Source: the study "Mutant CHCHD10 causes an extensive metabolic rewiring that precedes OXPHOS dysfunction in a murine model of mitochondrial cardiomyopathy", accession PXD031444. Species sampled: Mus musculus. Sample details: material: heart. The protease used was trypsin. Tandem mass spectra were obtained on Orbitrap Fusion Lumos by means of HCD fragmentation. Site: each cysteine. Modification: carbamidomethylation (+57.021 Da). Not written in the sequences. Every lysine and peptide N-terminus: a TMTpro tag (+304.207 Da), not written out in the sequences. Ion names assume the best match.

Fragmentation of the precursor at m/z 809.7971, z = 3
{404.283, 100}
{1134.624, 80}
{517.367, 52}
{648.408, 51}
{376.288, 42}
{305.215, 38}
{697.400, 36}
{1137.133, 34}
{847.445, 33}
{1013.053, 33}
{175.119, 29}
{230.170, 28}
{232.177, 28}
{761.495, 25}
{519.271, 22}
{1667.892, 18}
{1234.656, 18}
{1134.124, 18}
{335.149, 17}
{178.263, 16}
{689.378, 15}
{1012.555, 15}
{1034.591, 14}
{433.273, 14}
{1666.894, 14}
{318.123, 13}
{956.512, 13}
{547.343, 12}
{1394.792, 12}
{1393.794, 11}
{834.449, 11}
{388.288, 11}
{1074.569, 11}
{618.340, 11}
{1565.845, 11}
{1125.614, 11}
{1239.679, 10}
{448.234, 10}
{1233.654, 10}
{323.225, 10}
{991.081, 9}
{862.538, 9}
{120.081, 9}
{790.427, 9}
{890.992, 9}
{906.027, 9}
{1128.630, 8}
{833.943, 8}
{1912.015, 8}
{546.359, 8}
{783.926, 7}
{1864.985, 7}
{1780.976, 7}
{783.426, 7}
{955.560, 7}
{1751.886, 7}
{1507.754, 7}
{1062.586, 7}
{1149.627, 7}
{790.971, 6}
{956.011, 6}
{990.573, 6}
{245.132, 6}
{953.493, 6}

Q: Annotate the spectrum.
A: y1+ at 175.119; y2+ at 335.149; y3+ at 448.234; y4+ at 519.271; y5+ at 618.340; y6+ at 689.378; y7+ at 790.427; y8+ at 847.445; y10+ at 1393.794; y10++ at 697.400; y12+ at 1565.845; y12++ at 783.426; y13+ at 1666.894; y13++ at 833.943; y15++ at 956.011; y16++ at 1012.555; b1+ at 404.283; b2+ at 517.367; b3+ at 648.408; b4+ at 761.495; b5+ at 862.538; b7+ at 1034.591; b9++ at 790.971; b14++ at 990.573; y2-NH3+ at 318.123; a1+ at 376.288; internal IM at 245.132; cleaved tag at 305.215; y12++ isotope at 783.926; y13++ isotope at 834.449; y15++ isotope at 956.512; b14++ isotope at 991.081; y16++ isotope at 1013.053; y10+ isotope at 1394.792; y13+ isotope at 1667.892

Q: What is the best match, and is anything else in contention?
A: VIMITGDNKGTAVAICR (99%)

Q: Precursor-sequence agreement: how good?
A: Calculated m/z: 809.7951; error: +2.5 ppm.

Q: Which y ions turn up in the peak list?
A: y1, y2, y3, y4, y5, y6, y7, y8, y10, y12, y13, y15 and y16.